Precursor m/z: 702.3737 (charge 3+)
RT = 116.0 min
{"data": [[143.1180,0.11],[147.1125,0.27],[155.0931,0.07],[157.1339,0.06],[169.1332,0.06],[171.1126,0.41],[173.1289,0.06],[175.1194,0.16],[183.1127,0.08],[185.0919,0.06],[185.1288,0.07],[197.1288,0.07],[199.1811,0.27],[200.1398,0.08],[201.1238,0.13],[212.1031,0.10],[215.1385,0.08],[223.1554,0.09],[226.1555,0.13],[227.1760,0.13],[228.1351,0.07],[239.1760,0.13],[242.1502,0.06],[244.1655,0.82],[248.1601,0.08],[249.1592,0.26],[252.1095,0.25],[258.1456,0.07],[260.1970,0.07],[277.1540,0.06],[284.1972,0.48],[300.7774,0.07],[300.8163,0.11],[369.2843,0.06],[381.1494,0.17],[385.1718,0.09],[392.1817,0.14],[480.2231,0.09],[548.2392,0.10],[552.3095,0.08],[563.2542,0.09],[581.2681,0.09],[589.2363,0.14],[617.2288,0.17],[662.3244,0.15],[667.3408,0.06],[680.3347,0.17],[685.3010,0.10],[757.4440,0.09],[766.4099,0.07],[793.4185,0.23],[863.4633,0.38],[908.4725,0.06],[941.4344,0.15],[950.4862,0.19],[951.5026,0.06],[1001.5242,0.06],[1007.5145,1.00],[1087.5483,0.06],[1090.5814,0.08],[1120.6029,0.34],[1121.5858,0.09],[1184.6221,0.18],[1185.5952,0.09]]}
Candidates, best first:
1. [Carbamidomethyl]-GHEVTVLKPSAYFFLDPK	40%
2. GH[Carbamidomethyl]EVTVLKPSAYFFLDPK	30%
Observed mass: 2104.099 Da
Ions assigned (first sequence):
- 147.1125: y1 +K
- 244.1655: y2 +P
- 766.4099: y6
- 1087.5483: y9 +SAY
- 252.1095: b2 +[Carbamidomethyl]-GH
- 381.1494: b3 +E
- 480.2231: b4 +V
- 581.2681: b5 +T
- 680.3347: b6 +V
- 793.4185: b7 +L
- 226.1555: y2-H2O
- 563.2542: b5-H2O
- 662.3244: b6-H2O

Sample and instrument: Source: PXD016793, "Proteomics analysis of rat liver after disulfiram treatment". The sample analysed here came from Rattus norvegicus. The sample: strain: Sprague-Dawley; material: liver; treatment: disulfiram; dose: 100 mg/kg body weight; medium: standard diet; time: 12 weeks. Enzyme used for proteolysis: trypsin. Fragmentation by HCD; spectra measured on Q Exactive.